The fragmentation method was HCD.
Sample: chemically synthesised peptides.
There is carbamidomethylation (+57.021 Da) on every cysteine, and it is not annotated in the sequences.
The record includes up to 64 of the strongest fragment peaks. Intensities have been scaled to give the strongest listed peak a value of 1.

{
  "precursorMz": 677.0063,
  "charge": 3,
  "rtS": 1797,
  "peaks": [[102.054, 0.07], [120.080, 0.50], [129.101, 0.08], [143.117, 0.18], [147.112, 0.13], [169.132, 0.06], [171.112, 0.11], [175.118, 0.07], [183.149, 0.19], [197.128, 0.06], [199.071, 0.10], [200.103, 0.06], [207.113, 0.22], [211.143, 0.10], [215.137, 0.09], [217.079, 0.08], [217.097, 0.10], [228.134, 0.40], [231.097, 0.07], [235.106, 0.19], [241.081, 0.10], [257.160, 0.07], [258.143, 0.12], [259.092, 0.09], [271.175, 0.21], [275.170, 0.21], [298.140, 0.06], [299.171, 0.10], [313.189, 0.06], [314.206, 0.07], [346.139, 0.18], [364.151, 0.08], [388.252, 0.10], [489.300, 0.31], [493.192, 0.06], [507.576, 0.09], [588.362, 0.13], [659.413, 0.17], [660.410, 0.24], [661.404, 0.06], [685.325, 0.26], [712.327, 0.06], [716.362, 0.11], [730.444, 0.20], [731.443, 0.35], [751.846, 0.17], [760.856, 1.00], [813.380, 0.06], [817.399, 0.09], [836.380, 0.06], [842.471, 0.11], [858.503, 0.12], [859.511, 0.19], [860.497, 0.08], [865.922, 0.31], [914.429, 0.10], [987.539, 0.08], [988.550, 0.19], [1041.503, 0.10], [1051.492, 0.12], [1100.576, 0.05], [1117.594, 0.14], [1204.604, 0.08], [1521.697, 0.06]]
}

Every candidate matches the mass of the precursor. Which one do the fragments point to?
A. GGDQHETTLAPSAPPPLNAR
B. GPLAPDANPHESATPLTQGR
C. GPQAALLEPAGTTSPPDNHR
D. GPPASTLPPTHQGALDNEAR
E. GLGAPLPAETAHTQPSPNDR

(E)
Totals of matched b and y ions: 1 for A, 1 for B, 1 for C, 1 for D and 12 for E.

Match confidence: almost certain
Peaks accounted for: {"y14++": 760.856, "b3": 228.134, "y16++": 865.922, "y6": 685.325, "a4": 271.175, "a2": 143.117, "y14-H2O++": 751.846, "y9": 1051.492, "b2": 171.112, "b4": 299.171, "y8": 914.429, "y15++": 817.399, "imm E": 102.054, "y1": 175.118, "y13++": 712.327, "int. PAE": 298.140, "y7": 813.380}